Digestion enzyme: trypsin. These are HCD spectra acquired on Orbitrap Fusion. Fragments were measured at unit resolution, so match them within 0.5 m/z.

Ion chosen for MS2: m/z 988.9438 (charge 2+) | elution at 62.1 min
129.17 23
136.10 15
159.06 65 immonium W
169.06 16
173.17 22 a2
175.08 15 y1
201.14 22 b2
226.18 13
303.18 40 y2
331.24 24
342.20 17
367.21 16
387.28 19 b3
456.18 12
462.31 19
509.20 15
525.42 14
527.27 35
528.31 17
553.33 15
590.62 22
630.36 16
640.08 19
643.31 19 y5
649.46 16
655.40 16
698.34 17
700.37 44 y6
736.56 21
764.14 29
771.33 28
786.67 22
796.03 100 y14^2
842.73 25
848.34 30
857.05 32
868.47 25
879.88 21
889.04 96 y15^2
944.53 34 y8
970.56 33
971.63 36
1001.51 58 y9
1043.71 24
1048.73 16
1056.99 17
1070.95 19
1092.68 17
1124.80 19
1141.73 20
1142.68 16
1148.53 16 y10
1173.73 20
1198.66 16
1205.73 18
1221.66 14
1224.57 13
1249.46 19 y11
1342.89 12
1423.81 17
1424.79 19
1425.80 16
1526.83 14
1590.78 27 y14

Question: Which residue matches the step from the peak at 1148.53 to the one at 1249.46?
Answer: Subtraction gives 100.93, which matches the residue mass of threonine (T) (101.05).

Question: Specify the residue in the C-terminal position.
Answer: R = arginine.

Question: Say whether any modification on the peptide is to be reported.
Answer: Yes. On the peptide: oxidation on M8.

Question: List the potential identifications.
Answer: TVWPDETM(ox)GPFGPQDQR (firm, 99%)

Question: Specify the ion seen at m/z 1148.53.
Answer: m/z: 1148.53 | Ion: y10 | Description: the last 10 residues (MGPFGPQDQR), charge 1+

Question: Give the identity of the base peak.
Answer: The ion at m/z 796.03 is y14^2, corresponding to the last 14 residues (PDETMGPFGPQDQR), charge 2+.

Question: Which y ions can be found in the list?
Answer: y1, y2, y5, y6, y8, y9, y10, y11, y14 and y15.

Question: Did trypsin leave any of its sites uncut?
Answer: No, none.